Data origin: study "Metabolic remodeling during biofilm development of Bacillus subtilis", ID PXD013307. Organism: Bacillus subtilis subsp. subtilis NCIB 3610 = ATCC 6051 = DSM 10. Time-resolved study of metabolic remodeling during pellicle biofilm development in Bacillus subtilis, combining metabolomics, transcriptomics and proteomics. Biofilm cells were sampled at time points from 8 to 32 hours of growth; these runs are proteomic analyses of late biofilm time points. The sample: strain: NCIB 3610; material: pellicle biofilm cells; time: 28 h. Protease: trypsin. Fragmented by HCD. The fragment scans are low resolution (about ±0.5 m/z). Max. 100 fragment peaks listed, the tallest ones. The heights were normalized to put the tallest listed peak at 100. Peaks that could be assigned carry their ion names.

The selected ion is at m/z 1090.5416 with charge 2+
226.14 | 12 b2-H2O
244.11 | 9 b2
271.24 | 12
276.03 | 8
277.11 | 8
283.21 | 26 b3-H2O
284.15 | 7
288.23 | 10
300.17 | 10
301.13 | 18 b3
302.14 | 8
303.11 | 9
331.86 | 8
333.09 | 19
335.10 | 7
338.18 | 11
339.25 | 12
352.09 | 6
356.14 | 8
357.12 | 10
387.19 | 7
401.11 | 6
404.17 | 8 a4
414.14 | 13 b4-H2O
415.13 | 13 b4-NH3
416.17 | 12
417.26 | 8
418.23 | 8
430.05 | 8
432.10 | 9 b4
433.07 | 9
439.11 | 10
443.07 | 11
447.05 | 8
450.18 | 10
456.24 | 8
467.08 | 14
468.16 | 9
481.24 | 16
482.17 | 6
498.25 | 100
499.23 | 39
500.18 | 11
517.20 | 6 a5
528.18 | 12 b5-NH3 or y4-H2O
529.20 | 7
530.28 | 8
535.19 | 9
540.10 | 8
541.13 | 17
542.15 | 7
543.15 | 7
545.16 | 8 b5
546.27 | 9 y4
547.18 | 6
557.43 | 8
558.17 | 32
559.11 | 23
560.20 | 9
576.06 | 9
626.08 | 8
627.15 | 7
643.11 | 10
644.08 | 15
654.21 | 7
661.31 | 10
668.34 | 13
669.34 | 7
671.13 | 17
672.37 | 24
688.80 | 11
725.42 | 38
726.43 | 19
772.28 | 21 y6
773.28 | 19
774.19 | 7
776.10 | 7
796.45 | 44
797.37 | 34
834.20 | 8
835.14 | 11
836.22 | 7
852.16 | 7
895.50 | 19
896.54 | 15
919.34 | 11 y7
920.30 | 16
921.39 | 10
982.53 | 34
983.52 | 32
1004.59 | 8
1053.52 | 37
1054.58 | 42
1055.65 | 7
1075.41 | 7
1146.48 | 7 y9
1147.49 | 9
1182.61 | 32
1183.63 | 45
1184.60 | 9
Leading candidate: ENGMIVYGGLNIFPEEIER, probability 90%
Mods: none
Elemental formula: C97H150N24O31S
Precursor mass error: +3.1 ppm
Protein: Uncharacterized acyl--CoA ligase YhfT (yhfT, O07619)
Position in protein: 376-394
Species: Bacillus subtilis
Precursor neutral mass: 2179.069 Da